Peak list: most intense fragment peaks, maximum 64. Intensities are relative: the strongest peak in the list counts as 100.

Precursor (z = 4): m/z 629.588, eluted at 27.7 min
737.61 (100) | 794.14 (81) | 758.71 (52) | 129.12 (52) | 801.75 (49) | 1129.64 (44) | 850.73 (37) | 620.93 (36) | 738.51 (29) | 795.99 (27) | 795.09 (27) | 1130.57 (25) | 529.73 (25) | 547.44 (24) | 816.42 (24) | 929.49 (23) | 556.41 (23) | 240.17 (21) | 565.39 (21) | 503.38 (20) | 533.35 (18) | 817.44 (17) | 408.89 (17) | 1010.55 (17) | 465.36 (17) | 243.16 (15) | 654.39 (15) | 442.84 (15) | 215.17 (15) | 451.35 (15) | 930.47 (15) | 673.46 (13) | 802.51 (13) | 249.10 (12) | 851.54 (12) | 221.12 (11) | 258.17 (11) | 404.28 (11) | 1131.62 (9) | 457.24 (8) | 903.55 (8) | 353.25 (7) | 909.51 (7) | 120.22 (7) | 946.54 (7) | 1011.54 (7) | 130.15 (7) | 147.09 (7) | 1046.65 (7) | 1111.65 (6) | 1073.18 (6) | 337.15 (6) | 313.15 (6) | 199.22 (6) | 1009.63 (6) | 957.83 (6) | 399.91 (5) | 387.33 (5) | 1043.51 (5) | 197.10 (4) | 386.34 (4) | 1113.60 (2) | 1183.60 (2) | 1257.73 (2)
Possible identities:
1. IEKEGMQLISEKPETEAVVKEK (0.99)
PTMs: none
Share of listed intensity explained: 61%
Bonds covered: 13 of 21
Protein match: Spectrin beta chain, non-erythrocytic 1 (Sptbn1, Q62261)
Residues: 1333-1354
Organism: Mus musculus
Order not fixed by the main ion series: E4-Q7, S10-E11, K12-E14, A17-V18, K20-E21
Fragment matches: 129.12 y1-18, 147.09 y1, 215.17 a2, 243.16 b2, 258.17 y2-18, 337.15 y6(2+), 353.25 b3-18, 386.34 y3-18, 387.33 y3-17, 404.28 y3, 408.89 b7(2+), 465.36 b8(2+), 503.38 y4, 529.73 y14(3+), 565.39 b10(2+) or y10(2+), 673.46 y6, 737.61 y13(2+), 758.71 y20(3+), 794.14 y14(2+), 801.75 y21(3+), 802.51 y7, 816.42 b7, 850.73 y15(2+), 903.55 y8, 929.49 b8, 930.47 b8 13C, 1073.18 y19(2+), 1129.64 y10 or b10, 1257.73 y11

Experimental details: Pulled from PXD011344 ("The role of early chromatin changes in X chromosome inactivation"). Origin (species): Mus musculus. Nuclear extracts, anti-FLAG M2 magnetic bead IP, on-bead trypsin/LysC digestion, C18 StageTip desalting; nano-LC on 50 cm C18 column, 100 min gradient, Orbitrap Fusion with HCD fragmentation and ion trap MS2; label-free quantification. The sample: strain: TX1072 female embryonic stem cell line or derived clone; material: embryonic stem cell nuclear extract; extract: anti-FLAG immunoprecipitation, on-bead digest. enzyme=trypsin. The fragmentation method was HCD, and the measurements were made on Orbitrap Fusion. Fragments were measured at unit resolution, so match them within 0.5 m/z.